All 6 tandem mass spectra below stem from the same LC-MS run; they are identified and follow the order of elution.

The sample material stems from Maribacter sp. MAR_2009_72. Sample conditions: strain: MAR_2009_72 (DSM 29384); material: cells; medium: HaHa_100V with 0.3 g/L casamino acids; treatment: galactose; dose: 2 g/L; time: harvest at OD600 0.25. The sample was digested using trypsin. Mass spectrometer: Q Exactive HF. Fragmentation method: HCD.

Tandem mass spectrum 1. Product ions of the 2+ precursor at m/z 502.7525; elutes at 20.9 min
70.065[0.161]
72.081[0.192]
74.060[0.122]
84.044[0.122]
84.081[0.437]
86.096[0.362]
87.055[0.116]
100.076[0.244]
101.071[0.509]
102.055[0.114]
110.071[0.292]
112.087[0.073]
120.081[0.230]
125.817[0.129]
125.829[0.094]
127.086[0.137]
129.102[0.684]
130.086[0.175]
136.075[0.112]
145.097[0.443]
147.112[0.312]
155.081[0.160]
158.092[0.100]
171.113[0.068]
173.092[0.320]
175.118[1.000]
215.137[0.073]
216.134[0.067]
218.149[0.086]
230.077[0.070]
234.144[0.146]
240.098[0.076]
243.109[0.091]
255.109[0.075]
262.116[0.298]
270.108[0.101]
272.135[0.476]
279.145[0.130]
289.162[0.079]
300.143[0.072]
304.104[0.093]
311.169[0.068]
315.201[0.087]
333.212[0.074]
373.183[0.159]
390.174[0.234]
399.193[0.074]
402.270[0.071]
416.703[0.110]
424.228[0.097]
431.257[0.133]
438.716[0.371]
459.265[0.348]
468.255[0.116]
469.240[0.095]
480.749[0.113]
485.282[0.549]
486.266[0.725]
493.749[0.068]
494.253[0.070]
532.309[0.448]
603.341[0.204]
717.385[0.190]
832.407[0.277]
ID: ATDNATE[+14.0157]LR
Conf.: fairly high, 90%
Interpreted peaks: imm T at 74.06, imm L/I at 86.10, imm N at 87.06, imm R-NH3 at 112.09, a2+ at 145.10, b2-H2O+ at 155.08, y1-NH3+ at 158.09, b2+ at 173.09, y1+ at 175.12, b3-H2O+ at 270.11, y7++ at 416.70, y3+ at 431.26, precursor-H2O++ at 493.75, precursor-H2O++ 13C at 494.25, y4+ at 532.31, y5+ at 603.34, y6+ at 717.39, y7+ at 832.41

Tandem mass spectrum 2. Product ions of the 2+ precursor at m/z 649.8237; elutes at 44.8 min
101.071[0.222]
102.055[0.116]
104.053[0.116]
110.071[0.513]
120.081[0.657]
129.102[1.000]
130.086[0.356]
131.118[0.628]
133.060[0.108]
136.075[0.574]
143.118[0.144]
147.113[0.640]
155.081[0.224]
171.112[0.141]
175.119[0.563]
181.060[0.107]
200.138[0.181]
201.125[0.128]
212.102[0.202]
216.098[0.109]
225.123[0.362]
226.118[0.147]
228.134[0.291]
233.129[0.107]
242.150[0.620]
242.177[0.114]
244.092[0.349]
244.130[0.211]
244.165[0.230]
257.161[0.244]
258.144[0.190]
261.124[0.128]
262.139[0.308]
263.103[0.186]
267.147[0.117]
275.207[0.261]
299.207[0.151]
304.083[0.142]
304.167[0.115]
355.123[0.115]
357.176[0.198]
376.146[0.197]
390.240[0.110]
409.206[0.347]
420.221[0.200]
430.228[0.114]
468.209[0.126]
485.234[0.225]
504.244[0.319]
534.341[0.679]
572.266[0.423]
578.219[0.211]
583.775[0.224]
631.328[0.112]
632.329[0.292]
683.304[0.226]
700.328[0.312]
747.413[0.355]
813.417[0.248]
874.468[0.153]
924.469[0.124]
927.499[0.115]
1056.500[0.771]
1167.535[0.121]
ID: LQDQIQYFDK selected as M+1
Conf.: high, 99%
Interpreted peaks: imm Q at 101.07, imm F at 120.08, y1-H2O+ at 129.10, y1-NH3+ at 130.09, imm Y at 136.08, y1+ at 147.11, int(QD-CO) at 216.10, b2-NH3+ at 225.12, b2+ at 242.15, int(QD) at 244.09, y2-H2O+ at 244.13, y2+ at 262.14, int(FD) at 263.10, b3+ at 357.18, y3+ at 409.21, b4-NH3+ at 468.21, b4+ at 485.23, y4+ at 572.27, y9-H2O++ at 583.78, y5-NH3+ at 683.30, y5+ at 700.33, y6+ at 813.42, y8+ at 1056.50, y9-NH3+ at 1167.54

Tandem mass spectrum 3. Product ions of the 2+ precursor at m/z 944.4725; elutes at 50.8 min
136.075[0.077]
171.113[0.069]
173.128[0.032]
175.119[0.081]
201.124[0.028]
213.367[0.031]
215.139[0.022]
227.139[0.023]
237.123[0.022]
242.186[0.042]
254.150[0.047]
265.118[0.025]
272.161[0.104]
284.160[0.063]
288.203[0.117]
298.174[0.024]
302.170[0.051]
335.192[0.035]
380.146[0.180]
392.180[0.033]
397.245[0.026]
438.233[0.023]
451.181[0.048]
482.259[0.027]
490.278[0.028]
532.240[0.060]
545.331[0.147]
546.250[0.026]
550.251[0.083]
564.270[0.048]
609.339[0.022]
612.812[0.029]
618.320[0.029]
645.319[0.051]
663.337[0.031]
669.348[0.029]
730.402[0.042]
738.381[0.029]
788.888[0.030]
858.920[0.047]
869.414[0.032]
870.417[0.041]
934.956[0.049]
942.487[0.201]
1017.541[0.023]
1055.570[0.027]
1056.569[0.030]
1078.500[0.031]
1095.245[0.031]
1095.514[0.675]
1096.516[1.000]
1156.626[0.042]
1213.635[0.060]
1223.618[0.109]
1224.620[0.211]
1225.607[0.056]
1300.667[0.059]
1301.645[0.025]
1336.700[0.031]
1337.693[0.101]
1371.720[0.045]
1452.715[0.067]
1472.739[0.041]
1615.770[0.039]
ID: VATYDLKPEMSAYEIR selected as M+2
Conf.: high, 99%
Interpreted peaks: imm Y at 136.08, b2+ at 171.11, y1+ at 175.12, b3-H2O+ at 254.15, b3+ at 272.16, y2+ at 288.20, int(TYD) at 380.15, int(YDL) at 392.18, int(ATYD) at 451.18, b5-H2O+ at 532.24, b5+ at 550.25, b6-H2O+ at 645.32, b6+ at 663.34, y6+ at 738.38, y7+ at 869.41, y7+ 13C at 870.42, precursor-NH3++ at 934.96, y9-NH3+ at 1078.50, y9+ at 1095.51, y9+ 13C at 1096.52, y10+ at 1223.62, y10+ 13C at 1224.62, y11+ at 1336.70, y11+ 13C at 1337.69

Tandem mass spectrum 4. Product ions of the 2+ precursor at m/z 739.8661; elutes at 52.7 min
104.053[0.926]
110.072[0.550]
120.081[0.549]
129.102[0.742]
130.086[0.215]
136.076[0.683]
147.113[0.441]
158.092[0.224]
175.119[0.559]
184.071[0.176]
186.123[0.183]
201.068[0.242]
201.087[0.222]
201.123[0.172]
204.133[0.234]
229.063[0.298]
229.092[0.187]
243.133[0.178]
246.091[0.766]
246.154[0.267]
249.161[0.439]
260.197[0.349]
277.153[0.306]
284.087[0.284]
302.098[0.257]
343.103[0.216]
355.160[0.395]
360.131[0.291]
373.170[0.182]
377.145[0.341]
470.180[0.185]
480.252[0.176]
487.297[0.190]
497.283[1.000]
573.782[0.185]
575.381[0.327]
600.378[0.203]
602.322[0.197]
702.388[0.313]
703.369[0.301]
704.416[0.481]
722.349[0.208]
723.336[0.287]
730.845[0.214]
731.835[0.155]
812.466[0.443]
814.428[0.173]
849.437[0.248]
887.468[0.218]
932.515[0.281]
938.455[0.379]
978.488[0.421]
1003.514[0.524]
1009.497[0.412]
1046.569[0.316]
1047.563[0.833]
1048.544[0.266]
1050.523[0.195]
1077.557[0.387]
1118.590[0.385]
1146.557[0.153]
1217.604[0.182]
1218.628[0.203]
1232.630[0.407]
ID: EGDVVEFELQQGK selected as M+1
Conf.: fairly high, 95%
Interpreted peaks: imm F at 120.08, y1-H2O+ at 129.10, y1-NH3+ at 130.09, y1+ at 147.11, y2-H2O+ at 186.12, y2+ at 204.13, b3-H2O+ at 284.09, b3+ at 302.10, precursor-NH3++ at 730.85, y8+ at 978.49, y9+ at 1077.56
Another precursor seems to contribute: MNNADDLETTILK (2+), giving b2+ at 246.09, y2+ at 260.20, b3+ at 360.13, y6+ at 704.42, y9+ at 1047.56, y10+ at 1118.59, y11+ at 1232.63

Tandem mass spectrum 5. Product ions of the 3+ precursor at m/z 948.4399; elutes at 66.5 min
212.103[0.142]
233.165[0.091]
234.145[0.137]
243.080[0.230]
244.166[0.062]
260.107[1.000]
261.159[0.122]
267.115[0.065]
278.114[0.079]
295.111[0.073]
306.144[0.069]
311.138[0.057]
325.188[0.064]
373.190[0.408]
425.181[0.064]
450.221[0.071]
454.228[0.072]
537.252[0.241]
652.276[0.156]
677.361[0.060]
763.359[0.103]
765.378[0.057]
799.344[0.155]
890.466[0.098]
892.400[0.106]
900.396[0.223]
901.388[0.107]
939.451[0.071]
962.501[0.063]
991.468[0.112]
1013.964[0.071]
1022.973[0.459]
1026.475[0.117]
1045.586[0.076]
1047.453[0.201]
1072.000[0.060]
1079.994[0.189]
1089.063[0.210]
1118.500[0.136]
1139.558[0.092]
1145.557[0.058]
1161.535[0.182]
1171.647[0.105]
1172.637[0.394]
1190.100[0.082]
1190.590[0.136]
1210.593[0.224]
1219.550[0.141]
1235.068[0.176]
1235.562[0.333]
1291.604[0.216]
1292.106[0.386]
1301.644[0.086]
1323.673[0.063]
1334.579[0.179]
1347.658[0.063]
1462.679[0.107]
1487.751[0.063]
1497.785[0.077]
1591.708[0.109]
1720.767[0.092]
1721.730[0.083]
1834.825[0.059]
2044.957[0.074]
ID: MQLFYNPNLEEKDTAFTFDSSESK selected as M+2
Conf.: high, 99%
Interpreted peaks: int(NP) at 212.10, int(LF-CO) at 233.17, y2+ at 234.15, b2-NH3+ at 243.08, b2+ at 260.11, int(LF) at 261.16, int(YN) at 278.11, int(FY) at 311.14, int(PNL) at 325.19, b3+ at 373.19, int(FYN) at 425.18, y4+ at 450.22, int(PNLE) at 454.23, y5+ at 537.25, y6+ at 652.28, y7+ at 799.34, y8+ at 900.40, y18-H2O++ at 1013.96, y18++ at 1022.97, y9+ at 1047.45, y19++ at 1079.99, y10+ at 1118.50, y20++ at 1161.54, y11+ at 1219.55, y21++ at 1235.07, y21++ 13C at 1235.56, y22++ at 1291.60, y22++ 13C at 1292.11, y12+ at 1334.58, y13+ at 1462.68, y14+ at 1591.71, y15+ at 1720.77, y18+ at 2044.96

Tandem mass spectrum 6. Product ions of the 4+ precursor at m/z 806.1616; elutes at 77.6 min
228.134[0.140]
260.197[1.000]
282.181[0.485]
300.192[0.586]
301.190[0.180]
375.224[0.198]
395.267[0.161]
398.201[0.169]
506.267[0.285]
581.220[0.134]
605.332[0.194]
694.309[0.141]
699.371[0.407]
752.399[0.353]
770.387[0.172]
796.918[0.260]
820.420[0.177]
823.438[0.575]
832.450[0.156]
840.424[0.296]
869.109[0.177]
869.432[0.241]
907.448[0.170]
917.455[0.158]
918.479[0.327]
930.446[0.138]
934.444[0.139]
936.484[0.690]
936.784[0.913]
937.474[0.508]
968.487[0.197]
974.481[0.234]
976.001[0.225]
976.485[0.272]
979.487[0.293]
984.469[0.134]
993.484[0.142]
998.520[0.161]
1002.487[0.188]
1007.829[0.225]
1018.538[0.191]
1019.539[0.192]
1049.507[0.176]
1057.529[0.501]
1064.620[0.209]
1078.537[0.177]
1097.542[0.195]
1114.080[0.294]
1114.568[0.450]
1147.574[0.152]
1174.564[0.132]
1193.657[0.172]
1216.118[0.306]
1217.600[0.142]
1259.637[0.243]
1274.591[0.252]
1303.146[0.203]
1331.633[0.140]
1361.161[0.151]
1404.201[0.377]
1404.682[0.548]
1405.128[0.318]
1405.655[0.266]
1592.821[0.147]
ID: VVTLSDSSGFIYDKDGLNDEKLAFVMDLK selected as M+2
Conf.: high, 99%
Interpreted peaks: int(LN) at 228.13, y2+ at 260.20, b3-H2O+ at 282.18, b3+ at 300.19, y3+ at 375.22, b4-H2O+ at 395.27, y4+ at 506.27, y5+ at 605.33, y6+ at 752.40, y14++ at 796.92, y7+ at 823.44, y23+++ at 869.11, y24+++ at 907.45, y16++ at 918.48, y17++ at 976.00, b10+ at 993.48, y27+++ at 1007.83, y18++ at 1057.53, y9+ at 1064.62, y19++ at 1114.08, y10+ at 1193.66, y21++ at 1216.12, y22++ at 1259.64, y23++ at 1303.15, y25++ at 1404.20, y14+ at 1592.82